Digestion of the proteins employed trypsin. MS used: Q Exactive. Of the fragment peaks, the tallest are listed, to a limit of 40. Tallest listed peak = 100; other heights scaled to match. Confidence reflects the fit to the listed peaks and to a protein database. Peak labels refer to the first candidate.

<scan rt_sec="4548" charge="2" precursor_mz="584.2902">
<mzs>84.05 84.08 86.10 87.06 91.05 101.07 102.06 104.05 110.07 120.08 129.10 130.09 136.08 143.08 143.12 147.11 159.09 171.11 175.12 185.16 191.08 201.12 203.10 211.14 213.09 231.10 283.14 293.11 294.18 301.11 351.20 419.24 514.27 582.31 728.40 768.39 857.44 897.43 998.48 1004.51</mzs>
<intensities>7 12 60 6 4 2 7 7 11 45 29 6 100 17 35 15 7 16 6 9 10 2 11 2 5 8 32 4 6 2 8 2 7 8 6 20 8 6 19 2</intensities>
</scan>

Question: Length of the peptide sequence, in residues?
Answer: A total of 9 residues.

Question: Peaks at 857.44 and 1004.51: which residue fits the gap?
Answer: A residue mass of 147.07, that of phenylalanine (F), matches the observed gap of 147.07.

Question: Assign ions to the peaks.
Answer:
ion	m/z
imm(E-H2O)	84.05
imm(K-NH3)	84.08
imm(L/I)	86.10
imm(E)	102.06
imm(F)	120.08
y(1)-H2O	129.10
y(1)-NH3	130.09
imm(Y)	136.08
y(1)	147.11
ET-CO internal	203.10
ET-H2O internal	213.09
ET internal	231.10
a(2)	283.14
y(2)	294.18
y(3)	351.20
y(4)	514.27
y(6)	728.40
y(7)	857.44
y(8)	1004.51

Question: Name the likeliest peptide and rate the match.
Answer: YFETLYGFK (confident, 99%)
Probable co-eluting peptide: AVTEWYMLR [z=2] - b(2) 171.11, y(1) 175.12, y(3) 419.24, y(4) 582.31, y(5) 768.39, y(6) 897.43, y(7) 998.48